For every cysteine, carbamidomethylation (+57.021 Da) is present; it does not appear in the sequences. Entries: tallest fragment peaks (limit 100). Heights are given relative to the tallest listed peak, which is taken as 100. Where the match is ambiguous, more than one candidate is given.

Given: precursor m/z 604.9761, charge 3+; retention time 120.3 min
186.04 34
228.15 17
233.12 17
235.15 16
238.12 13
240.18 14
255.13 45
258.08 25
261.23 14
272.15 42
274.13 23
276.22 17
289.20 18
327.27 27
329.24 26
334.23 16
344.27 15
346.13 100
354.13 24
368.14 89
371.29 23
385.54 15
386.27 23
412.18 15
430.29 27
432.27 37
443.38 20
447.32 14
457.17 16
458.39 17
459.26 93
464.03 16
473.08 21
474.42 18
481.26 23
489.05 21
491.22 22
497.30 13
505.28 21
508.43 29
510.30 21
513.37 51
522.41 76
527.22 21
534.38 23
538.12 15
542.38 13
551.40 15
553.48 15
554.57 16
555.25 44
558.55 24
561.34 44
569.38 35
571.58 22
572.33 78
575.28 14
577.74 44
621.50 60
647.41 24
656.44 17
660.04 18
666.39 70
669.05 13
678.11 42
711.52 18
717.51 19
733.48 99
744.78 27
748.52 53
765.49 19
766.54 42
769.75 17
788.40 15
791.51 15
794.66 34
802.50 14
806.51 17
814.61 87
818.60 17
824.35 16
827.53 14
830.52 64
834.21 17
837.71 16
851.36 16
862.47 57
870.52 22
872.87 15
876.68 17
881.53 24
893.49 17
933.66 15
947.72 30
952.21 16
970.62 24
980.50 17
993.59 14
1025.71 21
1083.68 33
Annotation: {"y2 +PR": 272.15, "y3 +V": 371.29, "y4 +H": 508.43, "y6 +SA": 666.39, "y7 +V": 765.49, "y8 +P": 862.47, "y9^2 +Y": 513.37, "y10^2 +E": 577.74, "y11^2 +S": 621.50, "y12^2 +L": 678.11, "y14^2 +CL": 814.61, "b2 +NA": 186.04, "b3 +C": 346.13, "b4 +L": 459.26, "b5 +L": 572.33, "b7 +SE": 788.40, "y5-H2O": 561.34, "b5-NH3": 555.25}
Peptide matches:
- NACLLSEYPVSAHVPR - 0.99
Calculated monoisotopic mass: 1811.8989 Da
Error: +4.2 ppm
Matched intensity: 33%
Order not fixed by the main ion series: N1-A2, S11-A12, P15-R16

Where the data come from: The sample analysed here came from Leishmania donovani. Enzyme: trypsin. Measurements were performed with LTQ Orbitrap Velos as the instrument. Fragment tolerance: 0.5 m/z.